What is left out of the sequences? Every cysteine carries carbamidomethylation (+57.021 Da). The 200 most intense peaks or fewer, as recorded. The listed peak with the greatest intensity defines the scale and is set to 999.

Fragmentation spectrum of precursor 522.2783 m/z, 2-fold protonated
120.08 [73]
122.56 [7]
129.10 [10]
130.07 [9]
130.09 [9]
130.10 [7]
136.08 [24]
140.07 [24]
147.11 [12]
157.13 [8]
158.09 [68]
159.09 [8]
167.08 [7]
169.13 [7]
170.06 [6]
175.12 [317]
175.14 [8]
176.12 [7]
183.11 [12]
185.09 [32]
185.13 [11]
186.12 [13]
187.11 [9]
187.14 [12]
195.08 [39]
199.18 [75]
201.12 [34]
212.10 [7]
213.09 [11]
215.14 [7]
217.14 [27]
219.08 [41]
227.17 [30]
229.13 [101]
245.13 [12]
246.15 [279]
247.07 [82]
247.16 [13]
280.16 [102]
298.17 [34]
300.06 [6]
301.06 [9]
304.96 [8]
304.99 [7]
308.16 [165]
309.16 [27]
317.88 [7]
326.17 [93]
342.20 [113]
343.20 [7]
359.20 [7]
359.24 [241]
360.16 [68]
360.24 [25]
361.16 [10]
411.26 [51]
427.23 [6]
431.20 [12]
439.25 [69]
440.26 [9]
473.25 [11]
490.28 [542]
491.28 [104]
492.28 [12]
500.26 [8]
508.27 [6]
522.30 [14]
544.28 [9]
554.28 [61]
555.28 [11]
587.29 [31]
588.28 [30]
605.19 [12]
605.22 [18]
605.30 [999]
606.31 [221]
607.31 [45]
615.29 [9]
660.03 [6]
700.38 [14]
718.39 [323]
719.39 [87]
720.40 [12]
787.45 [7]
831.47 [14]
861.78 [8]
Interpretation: [Gln->pyro-Glu]-QTLLDMIAR (0.99)
Precursor mass error: -5.8 ppm
Share of listed intensity explained: 89%
Backbone bonds with an ion: 7 of 8
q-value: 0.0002
Order taken from the database: Q1-T2
Identified fragments: 175.12 = y1, 246.15 = y2, 359.24 = y3, 490.28 = y4, 605.30 = y5, 718.39 = y6, 831.47 = y7, 213.09 = b2, 326.17 = b3, 439.25 = b4, 554.28 = b5, 158.09 = y1-17, 229.13 = y2-17, 473.25 = y4-17, 587.29 = y5-18, 588.28 = y5-17, 700.38 = y6-18, 195.08 = b2-18, 308.16 = b3-18, 185.09 = a2, 298.17 = a3, 411.26 = a4, 157.13 = int. IA-28, 185.13 = int. IA, 187.14 = int. TL-28, 199.18 = int. LL-28, 215.14 = int. TL, 217.14 = int. MI-28, 219.08 = int. DM-28, 227.17 = int. LL, 245.13 = int. MI, 247.07 = int. DM, 342.20 = int. LLD, 360.16 = int. LDM, 431.20 = int. DMIA, 176.12 = y1 13C, 247.16 = y2 13C, 309.16 = b3-18 13C, 343.20 = int. LLD 13C, 360.24 = y3 13C, 361.16 = int. LDM 13C, 440.26 = b4 13C, 491.28 = y4 13C, 555.28 = b5 13C, 606.31 = y5 13C, 607.31 = y5 13C2, 719.39 = y6 13C, 720.40 = y6 13C2

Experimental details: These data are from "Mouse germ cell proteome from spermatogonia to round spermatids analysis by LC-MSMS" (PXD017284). Origin (species): Mus musculus. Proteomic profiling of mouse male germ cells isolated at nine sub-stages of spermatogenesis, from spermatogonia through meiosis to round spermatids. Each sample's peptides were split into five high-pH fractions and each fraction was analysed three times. Conditions of this sample: material: male germ cells; fraction: fraction 4. The proteins had been digested by trypsin. For these measurements the instrument was Q Exactive HF and fragmentation was done by HCD.